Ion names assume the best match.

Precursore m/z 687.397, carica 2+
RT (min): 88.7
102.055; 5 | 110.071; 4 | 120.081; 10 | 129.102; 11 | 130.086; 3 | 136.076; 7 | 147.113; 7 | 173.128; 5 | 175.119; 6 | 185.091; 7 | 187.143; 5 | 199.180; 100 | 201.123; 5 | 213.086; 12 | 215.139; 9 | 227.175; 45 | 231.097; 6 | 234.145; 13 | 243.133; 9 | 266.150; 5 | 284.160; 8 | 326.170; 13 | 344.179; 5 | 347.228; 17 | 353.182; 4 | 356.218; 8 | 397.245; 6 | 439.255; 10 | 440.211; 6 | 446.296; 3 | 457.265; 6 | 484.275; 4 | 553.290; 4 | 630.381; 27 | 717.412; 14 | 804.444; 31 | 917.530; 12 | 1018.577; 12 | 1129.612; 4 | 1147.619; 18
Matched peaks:
  147.113 y1 +K
  234.145 y2 +S
  347.228 y3 +L
  446.296 y4 +V
  630.381 y6 +PS
  717.412 y7 +S
  804.444 y8 +S
  917.530 y9 +L
  1018.577 y10 +T
  1147.619 y11 +E
  227.175 b2 +LI
  356.218 b3 +E
  457.265 b4 +T
  129.102 y1-H2O
  130.086 y1-NH3
  1129.612 y11-H2O
  439.255 b4-H2O
  199.180 a2
  173.128 internal-LS-CO
  185.091 internal-SP
  187.143 internal-TL-CO
  201.123 internal-LS
  213.086 internal-ET-H2O
  215.139 internal-TL
  231.097 internal-ET
  243.133 internal-IE
  266.150 internal-PSV-H2O
  284.160 internal-PSV
  326.170 internal-IET-H2O
  344.179 internal-IET
  397.245 internal-PSVL
  484.275 internal-PSVLS
  102.055 imm E
Rank 1: LIETLSSPSVLSK (0.99)
Calculated mass: 1372.7813 Da; Bond coverage: 10 of 12; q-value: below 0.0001; Neutral mass: 1372.779 Da

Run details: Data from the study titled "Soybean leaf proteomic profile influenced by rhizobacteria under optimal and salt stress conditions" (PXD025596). Species: Glycine max. Sample conditions: material: leaf; setting: growth chamber, vermiculite; time: 28 days after planting. The peptides come from proteins digested with trypsin. Spectra from Q Exactive HF.